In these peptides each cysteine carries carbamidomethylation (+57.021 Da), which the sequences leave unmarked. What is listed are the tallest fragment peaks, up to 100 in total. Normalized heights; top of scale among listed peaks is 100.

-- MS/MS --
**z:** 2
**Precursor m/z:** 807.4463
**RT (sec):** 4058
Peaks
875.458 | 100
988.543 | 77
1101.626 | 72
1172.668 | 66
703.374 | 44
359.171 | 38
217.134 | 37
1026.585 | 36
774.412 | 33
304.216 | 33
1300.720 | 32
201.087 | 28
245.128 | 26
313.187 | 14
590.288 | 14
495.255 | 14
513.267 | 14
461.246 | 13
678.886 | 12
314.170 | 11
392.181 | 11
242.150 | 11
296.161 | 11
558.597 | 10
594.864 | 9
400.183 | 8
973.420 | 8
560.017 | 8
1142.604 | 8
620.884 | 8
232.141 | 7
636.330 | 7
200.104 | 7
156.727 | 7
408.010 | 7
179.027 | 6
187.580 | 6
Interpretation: EAIQALLTAIENTAR
Confidence: 99%
Modifications: none; Elemental formula: C69H120N20O24; Matched intensity: 66%; Protein: Sll0318 protein (sll0318, Q57473); Residues: 162-176; Taxon: Synechocystis sp.; Measured neutral mass: 1612.878 Da; Order taken from the database: E1-A2, N12-R15
Assignments: y8 = 875.458, y9 = 988.543, y10 = 1101.626, y11 = 1172.668, y6 = 703.374, y7 = 774.412, y12 = 1300.720, b2 = 201.087, AIQ internal = 313.187, y5 = 590.288, b5-H2O = 495.255, b5 = 513.267, y4 = 461.246, b3 = 314.170, IQ internal = 242.150, b3-H2O = 296.161, QA internal = 200.104

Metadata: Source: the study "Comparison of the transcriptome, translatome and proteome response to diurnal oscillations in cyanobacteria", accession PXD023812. Biological source: Synechocystis sp. PCC 6803 substr. GT-I. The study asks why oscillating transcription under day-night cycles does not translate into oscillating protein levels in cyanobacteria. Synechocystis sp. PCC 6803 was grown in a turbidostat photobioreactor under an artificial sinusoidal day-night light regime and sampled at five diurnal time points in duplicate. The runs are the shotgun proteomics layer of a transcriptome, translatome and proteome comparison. Sample conditions: strain: PCC 6803 substrain GT-I; material: cells; medium: BG-11; setting: turbidostat photobioreactor, artificial day-night light regime, 7% CO2. enzyme=trypsin. How were the spectra acquired? On Q Exactive HF, using HCD.